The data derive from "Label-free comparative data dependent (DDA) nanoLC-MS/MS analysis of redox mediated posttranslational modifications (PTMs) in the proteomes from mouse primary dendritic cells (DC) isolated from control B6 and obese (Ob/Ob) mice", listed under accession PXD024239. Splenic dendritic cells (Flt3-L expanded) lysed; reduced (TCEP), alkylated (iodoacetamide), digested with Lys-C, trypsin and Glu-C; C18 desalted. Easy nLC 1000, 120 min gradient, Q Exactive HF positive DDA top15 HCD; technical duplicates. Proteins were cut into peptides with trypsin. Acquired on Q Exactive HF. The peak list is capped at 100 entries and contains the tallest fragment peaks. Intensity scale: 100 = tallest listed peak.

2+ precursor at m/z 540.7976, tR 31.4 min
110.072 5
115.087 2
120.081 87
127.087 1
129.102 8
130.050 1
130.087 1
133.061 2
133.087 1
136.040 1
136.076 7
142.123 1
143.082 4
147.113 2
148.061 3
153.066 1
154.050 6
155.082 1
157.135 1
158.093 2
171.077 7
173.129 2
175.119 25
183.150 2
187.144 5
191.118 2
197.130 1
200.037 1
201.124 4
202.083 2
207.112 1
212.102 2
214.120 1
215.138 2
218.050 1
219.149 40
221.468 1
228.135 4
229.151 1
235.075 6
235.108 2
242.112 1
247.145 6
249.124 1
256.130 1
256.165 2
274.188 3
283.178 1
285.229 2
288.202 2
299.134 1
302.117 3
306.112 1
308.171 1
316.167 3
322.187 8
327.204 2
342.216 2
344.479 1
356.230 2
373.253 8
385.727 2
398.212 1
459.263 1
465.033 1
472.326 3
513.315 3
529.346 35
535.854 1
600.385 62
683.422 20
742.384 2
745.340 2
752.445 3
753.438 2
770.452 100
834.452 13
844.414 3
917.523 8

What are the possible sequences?
VFSM[Oxidation]AGVVVR [very strong]

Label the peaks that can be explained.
{"y1": 175.119, "y2": 274.188, "y3": 373.253, "y4": 472.326, "y5": 529.346, "y6": 600.385, "y8": 834.452, "b2": 247.145, "y1-17": 158.093, "y3-17": 356.230, "y7-64": 683.422, "y8-64": 770.452, "y9-64": 917.523, "b3-18": 316.167, "a2": 219.149, "int(FS-28)": 207.112, "int(AGV)": 228.135, "int(SM[Oxidation])": 235.075, "int(FS)": 235.108, "int(GVV)": 256.165, "int(SM[Oxidation]A)": 306.112, "int(AGVV)": 327.204, "F immonium": 120.081}